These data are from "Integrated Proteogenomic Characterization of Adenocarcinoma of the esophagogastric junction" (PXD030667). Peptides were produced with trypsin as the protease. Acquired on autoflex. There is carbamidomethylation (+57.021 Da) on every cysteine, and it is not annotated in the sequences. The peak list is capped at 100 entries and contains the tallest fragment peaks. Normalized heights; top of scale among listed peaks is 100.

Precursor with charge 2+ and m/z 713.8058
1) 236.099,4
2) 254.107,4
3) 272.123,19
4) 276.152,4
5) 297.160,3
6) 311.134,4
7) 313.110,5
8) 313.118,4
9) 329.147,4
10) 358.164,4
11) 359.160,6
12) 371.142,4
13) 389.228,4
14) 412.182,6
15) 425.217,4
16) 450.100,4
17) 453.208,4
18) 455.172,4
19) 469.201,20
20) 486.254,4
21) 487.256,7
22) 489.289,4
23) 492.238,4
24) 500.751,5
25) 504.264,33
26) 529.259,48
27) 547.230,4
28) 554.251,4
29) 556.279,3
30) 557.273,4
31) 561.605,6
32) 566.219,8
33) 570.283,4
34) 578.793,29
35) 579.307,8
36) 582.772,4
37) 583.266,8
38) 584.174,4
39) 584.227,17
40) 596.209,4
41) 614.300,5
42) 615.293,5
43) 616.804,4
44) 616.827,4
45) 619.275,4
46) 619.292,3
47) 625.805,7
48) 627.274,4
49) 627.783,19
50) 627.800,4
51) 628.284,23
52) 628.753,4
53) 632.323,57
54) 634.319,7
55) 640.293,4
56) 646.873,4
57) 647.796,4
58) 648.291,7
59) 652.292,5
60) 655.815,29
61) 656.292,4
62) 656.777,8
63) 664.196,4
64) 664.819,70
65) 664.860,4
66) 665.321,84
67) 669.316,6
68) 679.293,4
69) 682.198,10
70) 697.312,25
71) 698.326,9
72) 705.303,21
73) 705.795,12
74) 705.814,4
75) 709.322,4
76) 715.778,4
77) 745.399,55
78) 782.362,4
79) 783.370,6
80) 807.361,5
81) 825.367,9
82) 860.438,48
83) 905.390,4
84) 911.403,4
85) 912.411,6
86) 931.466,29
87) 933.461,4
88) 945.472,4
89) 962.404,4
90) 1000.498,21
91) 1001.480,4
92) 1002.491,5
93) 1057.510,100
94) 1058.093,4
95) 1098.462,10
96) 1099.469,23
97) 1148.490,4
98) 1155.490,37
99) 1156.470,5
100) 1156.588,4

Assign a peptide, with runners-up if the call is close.
GDVGS[+79.9663]ADIQDLEK
P(correct): 0.99

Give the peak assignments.
y10-H3PO4 at 1057.510, parent-H3PO4^2 isotope at 665.321, parent-H3PO4^2 at 664.819, y5 at 632.323, y6 at 745.399, y10-H3PO4^2 at 529.259, y7 at 860.438, y10 at 1155.490, y4 at 504.264, y8 at 931.466, y11-H3PO4^2 at 578.793, b8-H3PO4 at 697.312, y11^2 isotope at 628.284, parent-NH3^2 at 705.303, y9-H3PO4 at 1000.498, b6-H3PO4 at 469.201, y11^2 at 627.783, b3 at 272.123, b7-H3PO4 at 584.227, b7 at 682.198, y9 at 1098.462, b9-H3PO4 at 825.367, y5-NH3 at 615.293, y9-H3PO4^2 at 500.751, y4-H2O at 486.254, y11-NH3^2 at 619.275, y2 at 276.152, b7-H2O at 664.196, b4 at 329.147, b4-H2O at 311.134, y11-H3PO4 at 1156.588

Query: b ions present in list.
b3, b4 and b7.

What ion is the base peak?
m/z 1057.510 represents y10-H3PO4, namely the last 10 residues (GSADIQDLEK), charge 1+ after loss of phosphoric acid.

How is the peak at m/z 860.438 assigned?
The peak at m/z 860.438 is y7: the last 7 residues (DIQDLEK), charge 1+.

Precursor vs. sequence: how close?
Compared with the calculated m/z (713.8085), the error amounts to -3.8 ppm.